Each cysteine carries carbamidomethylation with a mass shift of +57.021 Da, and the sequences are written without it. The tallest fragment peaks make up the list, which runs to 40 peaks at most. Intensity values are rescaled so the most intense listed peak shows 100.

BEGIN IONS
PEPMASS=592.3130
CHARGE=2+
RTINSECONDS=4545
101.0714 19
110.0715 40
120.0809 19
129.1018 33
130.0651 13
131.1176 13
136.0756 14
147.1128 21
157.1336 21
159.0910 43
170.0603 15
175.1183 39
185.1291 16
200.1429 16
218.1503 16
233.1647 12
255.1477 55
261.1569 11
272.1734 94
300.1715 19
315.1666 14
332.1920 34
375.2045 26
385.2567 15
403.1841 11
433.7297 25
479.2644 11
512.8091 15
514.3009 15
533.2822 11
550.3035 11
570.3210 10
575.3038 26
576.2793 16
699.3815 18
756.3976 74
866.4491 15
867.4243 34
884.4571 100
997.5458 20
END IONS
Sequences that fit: {"WLQGGQELPR": "99%"}
Molecular formula: C53H82N16O15
Theoretical neutral mass: 1182.6146 Da
Cleavages seen: 8 of 9
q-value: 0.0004
Assignments: y1 +R at 175.1183, y2 +P at 272.1734, y3 +L at 385.2567, y4 +E at 514.3009, y6 +GQ at 699.3815, y7 +G at 756.3976, y8 +Q at 884.4571, y9 +L at 997.5458, b2 +WL at 300.1715, y2-NH3 at 255.1477, y8-H2O at 866.4491, y8-NH3 at 867.4243, y8-H2O²⁺ at 433.7297, imm(Q) at 101.0714, imm(W) at 159.0910

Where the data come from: The sample material stems from Sus scrofa domesticus. The peptides result from digestion with trypsin. Acquisition: HCD on Q Exactive HF.